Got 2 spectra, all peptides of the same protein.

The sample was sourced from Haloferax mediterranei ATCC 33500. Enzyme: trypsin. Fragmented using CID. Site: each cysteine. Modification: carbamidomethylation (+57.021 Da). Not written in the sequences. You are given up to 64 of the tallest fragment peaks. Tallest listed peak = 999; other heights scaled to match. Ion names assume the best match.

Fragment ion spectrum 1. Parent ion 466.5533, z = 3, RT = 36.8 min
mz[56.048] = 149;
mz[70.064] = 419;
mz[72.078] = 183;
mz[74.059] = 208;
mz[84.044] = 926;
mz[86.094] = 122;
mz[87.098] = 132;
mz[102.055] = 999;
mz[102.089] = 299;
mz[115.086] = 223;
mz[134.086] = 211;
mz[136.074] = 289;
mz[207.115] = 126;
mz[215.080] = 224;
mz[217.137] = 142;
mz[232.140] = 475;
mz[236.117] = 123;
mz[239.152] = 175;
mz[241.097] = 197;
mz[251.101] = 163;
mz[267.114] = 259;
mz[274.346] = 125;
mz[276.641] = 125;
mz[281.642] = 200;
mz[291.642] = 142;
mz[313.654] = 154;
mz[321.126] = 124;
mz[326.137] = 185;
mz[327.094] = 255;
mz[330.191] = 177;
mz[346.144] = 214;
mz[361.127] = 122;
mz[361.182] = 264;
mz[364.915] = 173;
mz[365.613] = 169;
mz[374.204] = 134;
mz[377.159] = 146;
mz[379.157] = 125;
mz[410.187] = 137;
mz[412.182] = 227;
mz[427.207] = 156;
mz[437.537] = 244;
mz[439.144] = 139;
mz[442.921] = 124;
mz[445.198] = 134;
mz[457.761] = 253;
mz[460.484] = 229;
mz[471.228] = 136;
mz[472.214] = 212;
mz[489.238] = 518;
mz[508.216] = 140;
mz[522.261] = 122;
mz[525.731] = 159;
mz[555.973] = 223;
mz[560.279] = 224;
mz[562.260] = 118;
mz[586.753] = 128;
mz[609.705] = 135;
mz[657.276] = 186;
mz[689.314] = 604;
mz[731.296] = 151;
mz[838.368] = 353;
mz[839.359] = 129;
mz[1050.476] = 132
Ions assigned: 74.059 [imm(T)] | 84.044 [imm(E-H2O)] | 86.094 [imm(L/I)] | 102.055 [imm(E)] | 136.074 [imm(Y)] | 232.140 [y(2)] | 236.117 [y(4)-H2O 2+] | 361.182 [y(3)] | 471.228 [y(4)-H2O] | 472.214 [y(4)-NH3] | 489.238 [y(4)] | 525.731 [y(9) 2+] | 560.279 [y(5)] | 562.260 [b(5)-H2O] | 689.314 [y(6)] | 838.368 [b(7)]
Call: LAYMTEEAQEGR
Conf.: 99%
Next best: none found

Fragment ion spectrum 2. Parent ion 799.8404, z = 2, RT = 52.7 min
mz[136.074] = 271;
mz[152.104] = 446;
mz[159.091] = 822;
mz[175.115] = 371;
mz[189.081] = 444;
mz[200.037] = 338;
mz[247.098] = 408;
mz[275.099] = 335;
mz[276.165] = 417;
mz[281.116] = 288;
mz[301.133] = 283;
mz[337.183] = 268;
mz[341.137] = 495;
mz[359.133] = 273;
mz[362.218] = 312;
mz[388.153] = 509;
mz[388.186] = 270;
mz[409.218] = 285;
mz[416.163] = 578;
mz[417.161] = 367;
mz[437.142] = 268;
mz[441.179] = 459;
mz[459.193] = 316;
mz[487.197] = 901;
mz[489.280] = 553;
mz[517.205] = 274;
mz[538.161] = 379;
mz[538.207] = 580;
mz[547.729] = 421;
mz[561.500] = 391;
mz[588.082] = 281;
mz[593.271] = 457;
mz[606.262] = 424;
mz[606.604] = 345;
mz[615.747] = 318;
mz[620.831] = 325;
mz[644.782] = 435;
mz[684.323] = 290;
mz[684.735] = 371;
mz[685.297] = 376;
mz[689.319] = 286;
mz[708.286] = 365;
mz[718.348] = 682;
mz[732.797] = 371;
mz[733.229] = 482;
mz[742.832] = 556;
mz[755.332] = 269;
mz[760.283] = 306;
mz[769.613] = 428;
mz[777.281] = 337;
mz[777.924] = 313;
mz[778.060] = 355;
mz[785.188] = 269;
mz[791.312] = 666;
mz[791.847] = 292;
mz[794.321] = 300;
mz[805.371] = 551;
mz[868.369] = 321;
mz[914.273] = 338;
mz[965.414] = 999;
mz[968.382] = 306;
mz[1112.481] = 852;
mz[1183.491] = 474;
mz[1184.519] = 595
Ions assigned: 159.091 [imm(W)] | 416.163 [b(4)] | 487.197 [b(5)] | 489.280 [y(4)] | 547.729 [y(10)-H2O 2+] | 685.297 [y(12) 2+] | 718.348 [y(7)] | 791.312 [p-NH3 2+] | 805.371 [y(8)] | 965.414 [y(9)] | 1112.481 [y(10)]
Call: DGGWAFCSGGDQSVR
Conf.: 99%
Next best: none found

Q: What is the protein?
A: 1,4-dihydroxy-2-naphthoyl-CoA synthase (menB, I3R4S7).

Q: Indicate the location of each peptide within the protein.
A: DGGWAFCSGGDQSVR (82-96), LAYMTEEAQEGR (276-287).

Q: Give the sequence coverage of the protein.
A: 9%, that is 27 of 305 residues.